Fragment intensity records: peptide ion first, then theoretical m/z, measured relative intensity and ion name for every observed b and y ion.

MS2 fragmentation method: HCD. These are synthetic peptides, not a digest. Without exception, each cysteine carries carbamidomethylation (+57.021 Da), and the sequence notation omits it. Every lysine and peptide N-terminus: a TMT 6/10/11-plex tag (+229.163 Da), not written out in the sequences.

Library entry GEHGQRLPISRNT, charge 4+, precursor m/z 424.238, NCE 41
120.066 4 y1
234.108 3 y2
277.150 22 b3²⁺
287.192 28 b1
298.830 42 b6³⁺
305.661 5 b4²⁺
336.524 10 b7³⁺
344.193 2 y6²⁺
368.875 4 b8³⁺
369.690 11 b5²⁺
390.210 3 y3
406.570 2 b9³⁺
416.234 100 b2
426.906 3 y11³⁺
447.741 39 b6²⁺
477.242 34 y4
478.785 1 y8²⁺
504.283 10 b7²⁺
542.815 3 y9²⁺
552.809 1 b8²⁺
553.293 8 b3
571.325 18 y10²⁺
590.326 10 y5
609.351 1 b9²⁺
610.315 6 b4
639.855 1 y11²⁺
687.378 20 y6
738.373 2 b5
800.462 4 y7

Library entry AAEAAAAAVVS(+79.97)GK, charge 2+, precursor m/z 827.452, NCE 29
301.207 49 b1
372.244 27 b2
376.276 100 y1
433.297 81 y2
501.287 71 b3
572.324 55 b4
643.361 72 b5
714.398 71 b6
785.435 77 b7
798.432 9 y5
856.473 80 b8
955.541 55 b9
1054.609 15 b10

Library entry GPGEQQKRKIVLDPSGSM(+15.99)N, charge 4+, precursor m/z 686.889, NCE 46
133.061 24 y1
280.096 14 y2
287.192 37 b1
367.128 3 y3
384.244 2 b2
441.266 15 b3
447.266 2 b8³⁺
566.352 7 b9³⁺
570.308 26 b4
592.345 5 b7²⁺
604.047 10 b10³⁺
608.234 2 y6
637.070 24 b11³⁺
670.396 8 b8²⁺
674.765 10 b12³⁺
698.367 5 b5
713.107 100 b13³⁺
793.476 3 b16³⁺
849.025 3 b9²⁺
905.567 4 b10²⁺
955.101 8 b11²⁺
1069.157 5 b13²⁺

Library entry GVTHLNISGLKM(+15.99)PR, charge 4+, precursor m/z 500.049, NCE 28
312.687 100 b4²⁺
369.229 27 b5²⁺
426.250 45 b6²⁺
473.789 18 y6²⁺
482.793 18 b7²⁺
487.308 36 b3
517.305 55 y7²⁺
573.847 27 y8²⁺
624.367 27 b4
630.868 82 y9²⁺
687.410 27 y10²⁺

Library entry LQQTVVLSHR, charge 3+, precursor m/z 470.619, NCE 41
156.593 1 y2²⁺
175.119 53 y1
200.109 1 y3²⁺
256.651 2 y4²⁺
312.178 11 y2
343.254 75 b1
399.210 40 y3
471.313 100 b2
512.294 56 y4
599.371 56 b3
611.362 73 y5
700.419 35 b4
710.431 19 y6
799.488 9 b5
811.478 6 y7
898.556 1 b6

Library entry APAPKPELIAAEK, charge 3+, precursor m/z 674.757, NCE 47
301.207 100 b1
376.276 49 y1
398.260 22 b2
462.308 16 b5²⁺
469.297 40 b3
505.318 24 y2
566.350 3 b4
575.355 31 b7²⁺
576.355 35 y3
631.897 9 b8²⁺
647.393 47 y4
688.439 6 b9²⁺
723.958 3 b10²⁺
728.961 2 y9²⁺
760.477 19 y5
777.487 8 y10²⁺
813.006 1 y11²⁺
861.532 2 y12²⁺
873.561 9 y6
923.608 2 b5
1002.603 3 y7
1099.656 26 y8
1149.703 1 b7

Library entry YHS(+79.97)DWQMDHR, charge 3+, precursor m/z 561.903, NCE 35
156.593 1 y2²⁺
175.119 21 y1
265.650 4 b2²⁺
279.626 1 y4²⁺
312.178 100 y2
349.149 1 b3²⁺
393.234 10 b1
406.663 8 b4²⁺
427.205 7 y3
499.702 2 b5²⁺
530.292 7 b2
558.245 21 y4
563.731 2 b6²⁺
686.304 13 y5
812.318 2 b4
872.383 6 y6

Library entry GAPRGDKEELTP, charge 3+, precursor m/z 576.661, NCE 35
116.071 100 y1
217.118 36 y2
306.195 27 b4²⁺
358.229 27 b2
392.219 82 b6²⁺
685.878 9 y10²⁺
699.891 64 b9²⁺
721.396 9 y11²⁺
756.433 36 b10²⁺
806.957 45 b11²⁺
945.545 18 y6

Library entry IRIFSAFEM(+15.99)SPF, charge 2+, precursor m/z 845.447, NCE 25
166.086 1 y1
263.139 94 y2
343.254 3 b1
350.171 25 y3
497.206 5 y4
499.355 2 b2
532.826 3 b7²⁺
597.348 19 b8²⁺
612.439 2 b3
626.249 2 y5
670.865 29 b9²⁺
714.381 100 b10²⁺
759.508 7 b4
762.908 7 b11²⁺
773.317 3 y6
917.577 8 b6
931.387 2 y8
1064.645 12 b7
1078.455 1 y9
1193.688 16 b8
1340.723 19 b9
1347.640 3 y11
1427.755 42 b10

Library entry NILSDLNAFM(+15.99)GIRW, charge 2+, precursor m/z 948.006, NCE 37
205.097 6 y1
361.198 8 y2
457.297 78 b2
474.282 3 y3
531.304 19 y4
570.381 42 b3
657.413 17 b4
772.440 100 b5
845.961 8 b13²⁺
885.524 22 b6
999.567 25 b7
1070.604 31 b8
1123.572 8 y9
1217.673 11 b9
1325.631 3 y11

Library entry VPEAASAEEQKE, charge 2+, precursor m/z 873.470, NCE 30
329.239 100 b1
505.318 4 y2
555.334 7 b3
626.371 5 b4
633.377 9 y3
697.408 5 b5
709.354 20 y11²⁺
762.419 11 y4
784.440 6 b6
799.943 13 b11²⁺
891.462 5 y5
962.499 5 y6
984.520 5 b8
1049.531 12 y7
1120.568 6 y8
1191.605 7 y9
1241.621 3 b10
1417.701 77 y11